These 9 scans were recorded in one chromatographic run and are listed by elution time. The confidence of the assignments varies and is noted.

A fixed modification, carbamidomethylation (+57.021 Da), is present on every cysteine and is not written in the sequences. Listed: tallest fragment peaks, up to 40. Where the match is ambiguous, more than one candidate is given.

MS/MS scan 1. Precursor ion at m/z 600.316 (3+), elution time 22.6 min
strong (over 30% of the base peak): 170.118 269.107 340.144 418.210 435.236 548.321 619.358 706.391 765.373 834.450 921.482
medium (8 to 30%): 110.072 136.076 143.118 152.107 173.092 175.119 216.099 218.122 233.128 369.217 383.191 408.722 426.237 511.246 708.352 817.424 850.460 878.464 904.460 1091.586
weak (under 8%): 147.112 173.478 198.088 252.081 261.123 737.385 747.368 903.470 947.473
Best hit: MHAPGK[+86.0368]GLSQSALPYR
Estimated probability: 0.90
Alternatives: none found
Elemental formula: C79H127N23O23S
Cleavages seen: 11 of 15
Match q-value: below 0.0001
Protein match: Small ribosomal subunit protein uS15 (Rps13, P62301)
Species: Mus musculus
Assignments:
y1: 175.119
y3: 435.236
y3^2: 218.122
y4: 548.321
y5: 619.358
y6: 706.391
y7: 834.450
y8: 921.482
y10: 1091.586
b2: 269.107
b3: 340.144
b6: 708.352
b7: 765.373
b7^2: 383.191
b8: 878.464
y3-NH3: 418.210
y7-NH3: 817.424
y7-H2O^2: 408.722
y8-H2O: 903.470
y8-NH3: 904.460
b7-H2O: 747.368
b9-H2O: 947.473
a8: 850.460
internal-SQ-H2O: 198.088
internal-SQ: 216.099
internal-PY-CO: 233.128
internal-PY: 261.123
internal-PGK[+86.0368]: 369.217
internal-PGK[+86.0368]G: 426.237
immonium H: 110.072
immonium Y: 136.076

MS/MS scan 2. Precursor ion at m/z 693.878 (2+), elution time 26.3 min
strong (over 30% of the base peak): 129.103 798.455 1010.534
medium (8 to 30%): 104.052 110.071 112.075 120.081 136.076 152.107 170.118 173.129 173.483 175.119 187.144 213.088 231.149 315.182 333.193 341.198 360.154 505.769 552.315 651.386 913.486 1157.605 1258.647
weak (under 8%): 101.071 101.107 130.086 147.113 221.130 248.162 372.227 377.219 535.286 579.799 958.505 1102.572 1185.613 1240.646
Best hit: KTFPDFVYK[+86.0368]R
Estimated probability: 0.90
Alternatives: none found
Elemental formula: C67H99N15O17
Cleavages seen: 8 of 9
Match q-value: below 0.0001
Protein match: Dihydropyrimidinase-related protein 4 (Dpysl4, O35098)
Species: Mus musculus
Assignments:
y1: 175.119
y3: 552.315
y4: 651.386
y5: 798.455
y6: 913.486
y7: 1010.534
y7^2: 505.769
y8: 1157.605
y9: 1258.647
b3: 377.219
y2-NH3: 372.227
y3-NH3: 535.286
y9-H2O: 1240.646
a1: 101.107
internal-PD: 213.088
internal-FPD: 360.154
immonium F: 120.081
immonium Y: 136.076

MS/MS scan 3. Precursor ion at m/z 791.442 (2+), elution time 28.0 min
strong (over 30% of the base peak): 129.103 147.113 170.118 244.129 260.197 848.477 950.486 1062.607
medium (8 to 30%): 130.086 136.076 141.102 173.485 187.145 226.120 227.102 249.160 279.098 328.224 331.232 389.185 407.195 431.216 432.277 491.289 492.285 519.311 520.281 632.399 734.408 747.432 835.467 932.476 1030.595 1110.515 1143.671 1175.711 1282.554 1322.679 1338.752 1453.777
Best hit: KDYLK[+86.0368]TDISTALK
Estimated probability: 0.90
Alternatives: none found
Elemental formula: C71H120N16O24
Cleavages seen: 12 of 12
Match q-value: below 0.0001
Protein match: Neurofilament medium polypeptide (Nefm, P08553)
Species: Mus musculus
Assignments:
y1: 147.113
y2: 260.197
y3: 331.232
y4: 432.277
y5: 519.311
y6: 632.399
y7: 747.432
y8: 848.477
y9: 1062.607
y10: 1175.711
y11: 1338.752
y12: 1453.777
b2: 244.129
b3: 407.195
b4: 520.281
b5: 734.408
b6: 835.467
b7: 950.486
b11: 1322.679
y1-H2O: 129.103
y1-NH3: 130.086
b2-H2O: 226.120
b2-NH3: 227.102
b3-H2O: 389.185
b7-H2O: 932.476
a4: 492.285
internal-DY: 279.098
internal-LK[+86.0368]: 328.224
internal-K[+86.0368]TD: 431.216
internal-YLK[+86.0368]: 491.289
immonium Y: 136.076

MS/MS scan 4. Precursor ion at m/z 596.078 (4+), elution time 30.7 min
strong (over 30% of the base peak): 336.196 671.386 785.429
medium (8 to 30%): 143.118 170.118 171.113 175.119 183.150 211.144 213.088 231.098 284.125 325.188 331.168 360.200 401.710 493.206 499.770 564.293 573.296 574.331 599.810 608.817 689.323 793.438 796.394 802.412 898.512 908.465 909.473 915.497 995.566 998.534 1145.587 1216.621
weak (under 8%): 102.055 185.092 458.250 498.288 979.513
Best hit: VAPEEHPVLLTEAPLNPK[+86.0368]ANR
Estimated probability: 0.40
Alternatives: anything else (0.60)
Assignments:
y1: 175.119
y3: 360.200
y4: 574.331
y5: 671.386
y5^2: 336.196
y6: 785.429
y7: 898.512
y8: 995.566
y8^2: 498.288
b2: 171.113
a2: 143.118
internal-PL-CO: 183.150
internal-PL: 211.144
internal-TE-H2O: 213.088
internal-TE: 231.098
internal-PLN: 325.188
internal-PEEH: 493.206
internal-PEEHPV: 689.323
immonium E: 102.055

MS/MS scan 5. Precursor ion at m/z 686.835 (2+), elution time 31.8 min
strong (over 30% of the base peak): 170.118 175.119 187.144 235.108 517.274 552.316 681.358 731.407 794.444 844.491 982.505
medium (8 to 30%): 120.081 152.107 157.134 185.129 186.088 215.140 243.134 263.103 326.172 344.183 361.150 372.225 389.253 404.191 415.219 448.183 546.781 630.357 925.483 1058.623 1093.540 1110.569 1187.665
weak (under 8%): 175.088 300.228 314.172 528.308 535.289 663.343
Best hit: DFQGMLEYK[+86.0368]R
Estimated probability: 0.90
Alternatives: none found
Elemental formula: C61H93N15O19S
Cleavages seen: 8 of 9
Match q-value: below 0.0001
Protein match: Unconventional myosin-Va (Myo5a, Q99104)
Species: Mus musculus
Assignments:
y1: 175.119
y2: 389.253
y3: 552.316
y4: 681.358
y5: 794.444
y6: 925.483
y7: 982.505
y8: 1110.569
b2: 263.103
b4: 448.183
y2-NH3: 372.225
y3-NH3: 535.289
y4-H2O: 663.343
y8-NH3: 1093.540
y8-H2O^2: 546.781
a2: 235.108
internal-QG: 186.088
internal-LE-CO: 215.140
internal-LE: 243.134
immonium F: 120.081

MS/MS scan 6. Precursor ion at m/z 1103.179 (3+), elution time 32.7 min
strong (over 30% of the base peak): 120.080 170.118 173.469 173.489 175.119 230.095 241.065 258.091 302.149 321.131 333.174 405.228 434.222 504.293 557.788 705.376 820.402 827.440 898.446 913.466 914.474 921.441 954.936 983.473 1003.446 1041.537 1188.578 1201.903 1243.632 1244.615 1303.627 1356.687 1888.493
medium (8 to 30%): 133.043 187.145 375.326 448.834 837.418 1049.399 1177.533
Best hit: CPTDELSLSNCAVVNEK[+86.0368]DFQSGQHVMVR as its M+1 isotope
Estimated probability: 0.20
Alternatives: CPTDELSLSNCAVVN[+0.9840]EK[+86.0368]DFQSGQHVMVR (0.10); CPTDELSLSN[+0.9840]CAVVNEK[+86.0368]DFQSGQHVMVR (0.05); anything else (0.65)
The extra dalton could be deamidation or an isotope peak.
Assignments for the leading candidate:
y1: 175.119
y3: 405.228
y4: 504.293
y8: 913.466
y9: 1041.537
y10: 1188.578
y11: 1303.627
y25^3: 983.473
b2: 258.091
b9: 1003.446
y15-H2O^2: 921.441
a1: 133.043
a2: 230.095
immonium F: 120.080
y8+i: 914.474

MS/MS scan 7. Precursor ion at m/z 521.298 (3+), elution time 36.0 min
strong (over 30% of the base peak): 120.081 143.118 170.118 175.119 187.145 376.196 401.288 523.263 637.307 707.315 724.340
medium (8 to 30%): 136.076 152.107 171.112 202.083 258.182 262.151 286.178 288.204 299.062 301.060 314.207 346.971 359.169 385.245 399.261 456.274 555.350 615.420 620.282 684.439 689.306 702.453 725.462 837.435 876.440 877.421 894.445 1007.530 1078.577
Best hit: GLVK[+86.0368]ALGLSNFNSR
Estimated probability: 0.90
Alternatives: none found
Elemental formula: C69H116N20O21
Cleavages seen: 11 of 13
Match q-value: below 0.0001
Protein match: Aldo-keto reductase family 1 member A1 (Akr1a1, Q9JII6)
Species: Mus musculus
Assignments:
y1: 175.119
y2: 262.151
y3: 376.196
y4: 523.263
y5: 637.307
y6: 724.340
y8: 894.445
y9: 1007.530
y10: 1078.577
b2: 171.112
b5: 555.350
b7: 725.462
y3-NH3: 359.169
y5-NH3: 620.282
y6-NH3: 707.315
y8-H2O: 876.440
y8-NH3: 877.421
a2: 143.118
internal-SN: 202.083
internal-K[+86.0368]A-CO: 258.182
internal-K[+86.0368]A: 286.178
internal-VK[+86.0368]: 314.207
internal-VK[+86.0368]A: 385.245
internal-K[+86.0368]AL: 399.261
immonium F: 120.081

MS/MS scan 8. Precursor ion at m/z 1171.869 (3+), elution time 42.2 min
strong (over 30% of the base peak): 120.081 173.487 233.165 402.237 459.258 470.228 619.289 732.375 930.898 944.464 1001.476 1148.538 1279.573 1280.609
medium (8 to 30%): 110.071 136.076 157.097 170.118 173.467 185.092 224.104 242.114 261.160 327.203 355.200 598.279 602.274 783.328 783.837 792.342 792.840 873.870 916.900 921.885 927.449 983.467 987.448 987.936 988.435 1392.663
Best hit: LFPSGLDQK[+86.0368]DMHGDSEYNIMFGPDICGPGTK as its M+1 isotope
Estimated probability: 0.40
Alternatives: anything else (0.60)
Assignments:
y4: 402.237
y5: 459.258
y6: 619.289
y7: 732.375
y9: 944.464
y10: 1001.476
y11: 1148.538
y12: 1279.573
y13: 1392.663
b2: 261.160
y10-H2O: 983.467
a2: 233.165
internal-PS-CO: 157.097
internal-PS: 185.092
internal-PSG-H2O: 224.104
internal-PSG: 242.114
internal-PSGL: 355.200
internal-PSGLD: 470.228
immonium H: 110.071
immonium F: 120.081
immonium Y: 136.076

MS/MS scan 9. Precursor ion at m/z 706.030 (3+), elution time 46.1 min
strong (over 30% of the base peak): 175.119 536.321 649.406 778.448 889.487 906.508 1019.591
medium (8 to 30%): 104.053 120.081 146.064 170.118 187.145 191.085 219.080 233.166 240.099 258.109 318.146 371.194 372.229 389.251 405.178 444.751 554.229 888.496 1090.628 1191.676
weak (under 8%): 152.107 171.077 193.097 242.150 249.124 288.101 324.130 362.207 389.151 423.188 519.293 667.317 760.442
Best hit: MSSTFIGNSTAIQELFK[+86.0368]R
Estimated probability: 0.90
Alternatives: none found
Elemental formula: C93H150N24O30S
Cleavages seen: 12 of 17
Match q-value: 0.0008
Protein match: Tubulin beta-3 chain (Tubb3, Q9ERD7)
Species: Mus musculus
Assignments:
y1: 175.119
y2: 389.251
y3: 536.321
y4: 649.406
y5: 778.448
y6: 906.508
y7: 1019.591
y8: 1090.628
y9: 1191.676
b2: 219.080
b5: 554.229
b6: 667.317
y2-NH3: 372.229
y3-NH3: 519.293
y5-H2O: 760.442
y6-H2O: 888.496
y6-NH3: 889.487
y6-H2O^2: 444.751
b3-H2O: 288.101
b4-H2O: 389.151
a2: 191.085
internal-QE-H2O: 240.099
internal-IQ: 242.150
internal-TF: 249.124
internal-QE: 258.109
internal-FK[+86.0368]: 362.207
internal-IQE: 371.194
internal-SSTF: 423.188
immonium M: 104.053
immonium F: 120.081

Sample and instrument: Derived from Mus musculus. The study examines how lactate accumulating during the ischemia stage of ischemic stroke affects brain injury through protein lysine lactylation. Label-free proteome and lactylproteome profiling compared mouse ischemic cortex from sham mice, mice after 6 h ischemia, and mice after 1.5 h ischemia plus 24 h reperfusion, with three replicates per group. Enzyme used for proteolysis: trypsin. Spectra from Q Exactive Plus, fragmentation method HCD.